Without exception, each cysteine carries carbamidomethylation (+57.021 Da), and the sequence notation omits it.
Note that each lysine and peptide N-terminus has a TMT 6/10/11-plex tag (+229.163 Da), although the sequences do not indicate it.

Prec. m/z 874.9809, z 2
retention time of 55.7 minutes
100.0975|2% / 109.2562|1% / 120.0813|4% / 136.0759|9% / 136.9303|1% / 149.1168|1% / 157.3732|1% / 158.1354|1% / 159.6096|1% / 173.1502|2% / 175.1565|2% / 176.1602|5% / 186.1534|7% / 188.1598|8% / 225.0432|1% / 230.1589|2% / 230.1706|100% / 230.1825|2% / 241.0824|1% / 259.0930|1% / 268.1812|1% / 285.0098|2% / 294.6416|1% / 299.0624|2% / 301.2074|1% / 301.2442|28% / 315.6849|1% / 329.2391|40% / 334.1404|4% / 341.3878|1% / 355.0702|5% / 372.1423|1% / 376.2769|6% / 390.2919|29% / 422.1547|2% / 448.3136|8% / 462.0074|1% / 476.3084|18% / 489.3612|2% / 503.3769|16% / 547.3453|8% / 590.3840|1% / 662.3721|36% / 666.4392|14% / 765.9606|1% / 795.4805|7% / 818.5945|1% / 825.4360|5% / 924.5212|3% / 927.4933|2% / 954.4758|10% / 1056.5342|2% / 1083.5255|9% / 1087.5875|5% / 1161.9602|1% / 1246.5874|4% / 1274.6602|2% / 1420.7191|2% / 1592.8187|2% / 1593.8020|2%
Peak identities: no assignments
Putative IDs: no peptide assigned

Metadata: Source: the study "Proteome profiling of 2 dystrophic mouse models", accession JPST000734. The sample under study is from Mus musculus. Conditions of this sample: strain: C57BL/6 background; material: tibialis anterior muscle; health: mixed: healthy and Duchenne muscular dystrophy models; time: 80 weeks of age; multiplexed genotypes: wild type, mdx, mdx52 (3 mice each); fraction: IEF fraction 67. Protease: trypsin. Which instrument and fragmentation? Q Exactive and HCD.